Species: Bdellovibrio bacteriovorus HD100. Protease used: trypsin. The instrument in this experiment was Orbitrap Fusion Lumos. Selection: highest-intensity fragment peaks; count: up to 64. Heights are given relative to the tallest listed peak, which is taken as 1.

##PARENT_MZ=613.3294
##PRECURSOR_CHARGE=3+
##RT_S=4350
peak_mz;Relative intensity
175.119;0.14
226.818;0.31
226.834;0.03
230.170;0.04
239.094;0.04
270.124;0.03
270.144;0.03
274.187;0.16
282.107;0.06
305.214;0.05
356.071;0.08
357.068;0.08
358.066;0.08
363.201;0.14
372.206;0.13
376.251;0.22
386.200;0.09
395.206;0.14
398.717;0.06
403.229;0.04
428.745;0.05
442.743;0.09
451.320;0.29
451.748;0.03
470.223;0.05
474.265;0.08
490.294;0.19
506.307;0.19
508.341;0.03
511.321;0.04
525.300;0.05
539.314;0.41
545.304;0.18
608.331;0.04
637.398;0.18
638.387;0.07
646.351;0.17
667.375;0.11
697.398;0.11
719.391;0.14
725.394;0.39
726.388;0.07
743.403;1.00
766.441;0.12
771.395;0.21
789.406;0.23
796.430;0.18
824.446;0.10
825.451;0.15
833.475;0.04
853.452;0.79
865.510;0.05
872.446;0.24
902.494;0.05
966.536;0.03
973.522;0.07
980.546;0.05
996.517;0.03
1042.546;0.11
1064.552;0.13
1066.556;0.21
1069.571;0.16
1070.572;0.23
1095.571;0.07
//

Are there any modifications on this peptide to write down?
Yes; a TMTpro tag on the N-terminus.

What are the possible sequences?
[TMTpro]-AYWAGIEPTAAEVR
Chance of being right: 99%

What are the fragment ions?
175.119 y(1); 274.187 y(2); 403.229 y(3); 474.265 y(4); 545.304 y(5); 646.351 y(6); 743.403 y(7); 372.206 y(7)^2; 872.446 y(8); 1042.546 y(10); 376.251 b(1); 539.314 b(2); 725.394 b(3); 796.430 b(4); 853.452 b(5); 966.536 b(6); 1095.571 b(7); 386.200 y(3)-NH3; 363.201 y(7)-H2O^2; 511.321 a(2); 697.398 a(3); 270.144 PTA internal; 470.223 PTAAE internal; 305.214 cleaved tag
Probable second peptide in the scan: [TMTpro]-ANPDSLAVEWK[TMTpro] (3+, m/z 613.35): 451.320 y(1); 490.294 b(2); 637.398 y(2); 766.441 y(3); 789.406 b(5); 865.510 y(4); 902.494 b(6); 973.522 b(7)